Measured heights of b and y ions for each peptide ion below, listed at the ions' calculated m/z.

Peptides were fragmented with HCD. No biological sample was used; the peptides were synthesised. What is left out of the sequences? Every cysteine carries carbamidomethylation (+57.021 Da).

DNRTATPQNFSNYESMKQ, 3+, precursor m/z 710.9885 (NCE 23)
> [136.075,10] Imm-Y
> [147.076,100] y1
> [275.171,17] y2
> [378.685,6] b7^2
> [442.715,5] b8^2
> [493.244,17] y4
> [499.736,21] b9^2
> [558.263,7] b5
> [573.270,39] b10^2
> [622.286,17] y5
> [659.311,66] b6
> [736.827,31] y12^2
> [755.339,10] b13^2
> [785.350,12] y6
> [884.422,14] b8
> [986.425,38] y8
> [998.465,14] b9
> [1133.493,7] y9
> [1145.533,8] b10

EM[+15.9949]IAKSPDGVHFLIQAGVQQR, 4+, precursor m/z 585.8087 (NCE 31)
> [175.119,27] y1
> [265.656,6] y4^2
> [277.085,13] b2
> [303.178,21] y2
> [329.685,7] y6^2
> [390.169,4] b3
> [431.236,82] y3
> [443.548,5] b12^3
> [461.206,4] b4
> [481.243,9] b13^3
> [530.305,30] y4
> [561.624,6] b15^3
> [585.303,5] b16^3
> [587.326,100] y5
> [591.285,32] b11^2
> [658.363,81] y6
> [664.819,38] b12^2
> [676.333,12] b6
> [721.361,38] b13^2
> [726.907,6] y13^2
> [777.903,35] b14^2
> [786.422,31] y7
> [832.947,12] y15^2
> [841.932,10] b15^2
> [899.506,6] y8
> [905.961,6] b17^2

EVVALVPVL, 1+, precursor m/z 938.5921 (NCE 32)
> [229.118,21] b2
> [231.170,3] y2
> [328.187,33] b3
> [328.223,32] y3
> [399.224,100] b4
> [427.292,7] y4
> [512.308,93] b5
> [611.376,9] b6
> [708.429,1] b7

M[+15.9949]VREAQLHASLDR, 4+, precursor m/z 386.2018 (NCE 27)
> [175.119,32] y1
> [245.635,3] y4^2
> [290.146,19] y2
> [349.683,29] y6^2
> [403.230,40] y3
> [406.225,17] y7^2
> [422.721,13] b7^2
> [432.565,40] y11^3
> [465.588,43] y12^3
> [470.254,4] y8^2
> [490.262,100] y4
> [505.773,4] y9^2
> [561.299,91] y5
> [570.285,6] b10^2
> [570.294,6] y10^2
> [603.292,4] b5
> [698.358,15] y6
> [811.442,4] y7

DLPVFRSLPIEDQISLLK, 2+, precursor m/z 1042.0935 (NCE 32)
> [147.113,31] y1
> [229.118,9] b2
> [260.197,45] y2
> [326.171,9] b3
> [373.281,24] y3
> [425.239,5] b4
> [460.313,50] y4
> [513.293,2] b9^2
> [572.308,2] b5
> [573.397,10] y5
> [634.356,6] b11^2
> [691.869,4] b12^2
> [701.456,21] y6
> [728.409,12] b6
> [755.899,16] b13^2
> [812.441,11] b14^2
> [815.441,7] b7
> [816.483,12] y7
> [855.957,7] b15^2
> [912.499,3] b16^2
> [928.038,24] y16^2
> [928.525,100] b8
> [945.525,7] y8
> [969.041,1] b17^2
> [984.580,64] y17^2
> [1025.578,2] b9
> [1058.609,2] y9
> [1138.662,27] b10
> [1155.662,26] y10
> [1267.704,31] b11
> [1355.778,4] y12
> [1382.731,43] b12
> [1510.790,24] b13
> [1623.874,11] b14
> [1658.948,2] y14
> [1710.906,10] b15
> [1758.016,2] y15
> [1823.990,12] b16
> [1855.069,2] y16
> [1937.074,6] b17